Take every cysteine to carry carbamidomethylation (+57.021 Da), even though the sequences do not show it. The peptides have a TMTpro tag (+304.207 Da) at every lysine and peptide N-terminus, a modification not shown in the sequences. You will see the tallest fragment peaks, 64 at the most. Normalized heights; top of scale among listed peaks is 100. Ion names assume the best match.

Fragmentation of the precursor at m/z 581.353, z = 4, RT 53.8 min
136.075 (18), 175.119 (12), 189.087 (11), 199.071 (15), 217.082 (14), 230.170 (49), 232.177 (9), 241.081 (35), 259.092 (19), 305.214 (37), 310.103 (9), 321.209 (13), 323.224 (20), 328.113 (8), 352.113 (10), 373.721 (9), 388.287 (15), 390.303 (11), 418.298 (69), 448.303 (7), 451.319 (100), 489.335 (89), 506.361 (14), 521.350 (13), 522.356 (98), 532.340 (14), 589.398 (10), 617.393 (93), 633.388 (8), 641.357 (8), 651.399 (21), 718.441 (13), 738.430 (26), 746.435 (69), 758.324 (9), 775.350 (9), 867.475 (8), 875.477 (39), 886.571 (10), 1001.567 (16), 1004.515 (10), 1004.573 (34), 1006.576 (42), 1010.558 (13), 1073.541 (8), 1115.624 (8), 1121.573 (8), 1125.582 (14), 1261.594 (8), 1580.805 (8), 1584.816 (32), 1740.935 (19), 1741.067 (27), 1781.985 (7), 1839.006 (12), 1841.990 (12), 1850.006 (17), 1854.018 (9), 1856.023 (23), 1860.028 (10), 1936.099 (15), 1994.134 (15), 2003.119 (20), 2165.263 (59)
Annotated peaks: y1 +K at 451.319, y4 2+ +TGK at 521.350, b5 2+ at 641.357, whole tag at 305.214
Candidate peptides:
  KWQDDTGKK | good
Mods: only the fixed ones
Molecular formula: C80[13C]28H176N18[15N]8O28
Calculated mass: 2321.3850 Da
Protein's organism: Mus musculus
Neutral mass: 2321.383 Da

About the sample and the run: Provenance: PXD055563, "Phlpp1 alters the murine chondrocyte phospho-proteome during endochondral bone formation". The sample material stems from Mus musculus. Sample details: material: chondrocytes; extract: total protein (unenriched); fraction: 04. Digestion was done with trypsin. Instrument | Orbitrap Fusion Lumos.